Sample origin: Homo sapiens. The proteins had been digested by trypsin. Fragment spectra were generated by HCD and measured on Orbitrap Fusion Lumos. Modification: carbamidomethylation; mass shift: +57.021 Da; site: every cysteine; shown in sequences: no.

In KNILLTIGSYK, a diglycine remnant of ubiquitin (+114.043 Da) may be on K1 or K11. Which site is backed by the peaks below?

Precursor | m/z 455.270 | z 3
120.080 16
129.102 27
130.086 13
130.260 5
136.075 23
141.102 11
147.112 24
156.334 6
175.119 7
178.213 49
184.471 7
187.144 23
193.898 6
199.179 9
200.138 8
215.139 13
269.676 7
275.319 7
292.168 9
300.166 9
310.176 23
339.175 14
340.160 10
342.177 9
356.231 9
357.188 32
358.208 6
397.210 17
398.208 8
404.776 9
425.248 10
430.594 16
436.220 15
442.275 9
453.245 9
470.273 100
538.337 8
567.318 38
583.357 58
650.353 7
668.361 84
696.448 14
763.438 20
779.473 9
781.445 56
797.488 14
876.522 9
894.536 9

Ion evidence (b3+ at 470.273, b4+ at 583.357 and y6+ at 668.361) fits K1, not K11. Localized to K1: K[GG]NILLTIGSYK.

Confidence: almost certain, 99%
Peak assignments: y1-H2O+ (129.102); y1-NH3+ (130.086); imm Y (136.075); y1+ (147.112); int(LT-CO) (187.144); int(LT) (215.139); y2-H2O+ (292.168); y2+ (310.176); b2-H2O+ (339.175); b2-NH3+ (340.160); b2+ (357.188); y3+ (397.210); y4-H2O+ (436.220); a3+ (442.275); b3-NH3+ (453.245); b3+ (470.273); y5+ (567.318); b4+ (583.357); y6-H2O+ (650.353); y6+ (668.361); b5+ (696.448); y7-H2O+ (763.438); b6-H2O+ (779.473); y7+ (781.445); b6+ (797.488); y8-H2O+ (876.522); y8+ (894.536)